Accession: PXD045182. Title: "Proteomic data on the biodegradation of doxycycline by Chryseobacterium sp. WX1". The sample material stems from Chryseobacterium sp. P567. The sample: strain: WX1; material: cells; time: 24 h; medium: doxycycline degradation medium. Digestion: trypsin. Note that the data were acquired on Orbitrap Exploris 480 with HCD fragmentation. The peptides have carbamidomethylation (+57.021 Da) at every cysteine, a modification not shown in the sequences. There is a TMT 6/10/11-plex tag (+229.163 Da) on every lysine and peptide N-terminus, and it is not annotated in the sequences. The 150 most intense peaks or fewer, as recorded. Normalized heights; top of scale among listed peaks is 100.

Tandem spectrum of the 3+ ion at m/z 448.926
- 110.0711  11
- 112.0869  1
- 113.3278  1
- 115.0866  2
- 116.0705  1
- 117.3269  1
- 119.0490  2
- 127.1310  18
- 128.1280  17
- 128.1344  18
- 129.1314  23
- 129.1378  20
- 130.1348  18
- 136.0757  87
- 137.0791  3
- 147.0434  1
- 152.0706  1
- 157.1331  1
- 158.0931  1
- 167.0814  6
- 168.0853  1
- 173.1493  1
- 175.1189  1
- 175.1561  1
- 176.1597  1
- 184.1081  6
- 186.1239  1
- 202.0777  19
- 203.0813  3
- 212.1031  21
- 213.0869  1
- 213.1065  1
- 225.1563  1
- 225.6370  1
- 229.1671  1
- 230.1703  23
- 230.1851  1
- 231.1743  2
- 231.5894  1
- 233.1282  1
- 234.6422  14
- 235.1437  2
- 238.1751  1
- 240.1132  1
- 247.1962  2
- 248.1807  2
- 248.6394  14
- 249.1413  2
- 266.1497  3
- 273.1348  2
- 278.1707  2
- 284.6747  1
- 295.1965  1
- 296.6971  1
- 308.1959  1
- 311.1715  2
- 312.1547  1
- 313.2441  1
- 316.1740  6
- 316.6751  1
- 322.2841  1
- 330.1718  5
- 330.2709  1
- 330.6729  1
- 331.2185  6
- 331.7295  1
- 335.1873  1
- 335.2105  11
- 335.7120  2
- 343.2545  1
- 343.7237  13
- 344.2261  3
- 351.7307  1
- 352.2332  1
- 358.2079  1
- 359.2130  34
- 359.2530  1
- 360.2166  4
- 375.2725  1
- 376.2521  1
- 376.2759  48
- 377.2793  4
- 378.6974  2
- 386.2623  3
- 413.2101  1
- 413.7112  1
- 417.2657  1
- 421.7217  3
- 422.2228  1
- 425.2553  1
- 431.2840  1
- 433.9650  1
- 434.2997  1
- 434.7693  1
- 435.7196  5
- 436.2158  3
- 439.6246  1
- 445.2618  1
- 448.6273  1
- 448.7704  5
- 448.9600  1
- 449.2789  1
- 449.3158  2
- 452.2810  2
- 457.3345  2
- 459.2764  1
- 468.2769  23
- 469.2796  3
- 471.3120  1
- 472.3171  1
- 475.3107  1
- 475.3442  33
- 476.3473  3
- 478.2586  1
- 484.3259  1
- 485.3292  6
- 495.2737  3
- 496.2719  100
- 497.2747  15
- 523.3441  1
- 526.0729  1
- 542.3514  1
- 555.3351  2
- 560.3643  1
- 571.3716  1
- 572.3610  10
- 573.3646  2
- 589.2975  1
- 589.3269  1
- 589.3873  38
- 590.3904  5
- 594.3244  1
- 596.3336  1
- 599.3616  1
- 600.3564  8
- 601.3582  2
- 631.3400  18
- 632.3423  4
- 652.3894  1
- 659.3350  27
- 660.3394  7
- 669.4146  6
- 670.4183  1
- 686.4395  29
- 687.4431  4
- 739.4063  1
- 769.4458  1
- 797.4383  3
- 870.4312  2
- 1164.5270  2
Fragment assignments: 376.2759: y1 +K; 475.3442: y2 +V; 238.1751: y2 2+; 589.3873: y3 +N; 295.1965: y3 2+; 686.4395: y4 +P; 343.7237: y4 2+; 425.2553: y5 2+ +Y; 359.2130: b1 +E; 496.2719: b2 +H; 248.6394: b2 2+; 659.3350: b3 +Y; 330.1718: b3 2+; 378.6974: b4 2+ +P; 870.4312: b5 +N; 435.7196: b5 2+; 359.2530: y1-NH3; 457.3345: y2-H2O; 572.3610: y3-NH3; 669.4146: y4-NH3; 335.2105: y4-NH3 2+; 478.2586: b2-H2O; 331.2185: a1; 468.2769: a2; 631.3400: a3; 184.1081: internal PN-CO; 212.1031: internal PN; 311.1715: internal PNV; 110.0711: H immonium; 136.0757: Y immonium; 230.1703: tag ion; 127.1310: reporter ion; 128.1280: reporter ion; 128.1344: reporter ion; 129.1314: reporter ion; 129.1378: reporter ion; 130.1348: reporter ion; 137.0791: Y immonium iso1; 213.1065: internal PN iso1; 231.1743: tag ion iso1; 249.1413: b2 2+ iso1; 330.6729: b3 2+ iso1; 335.7120: y4-NH3 2+ iso1; 344.2261: y4 2+ iso1; 360.2166: b1 iso1; 377.2793: y1 iso1; 469.2796: a2 iso1; 476.3473: y2 iso1; 497.2747: b2 iso1; 573.3646: y3-NH3 iso1; 590.3904: y3 iso1; 632.3423: a3 iso1; 660.3394: b3 iso1; 670.4183: y4-NH3 iso1; 687.4431: y4 iso1
Putative IDs:
1) EHYPNVK	confident
Matched intensity: 82% | Bond coverage: 6 of 6 | Protein: Potassium transporter (EU348_13960, A0A411DPE9) | Position in protein: 503-509 | Order not fixed by the main ion series: none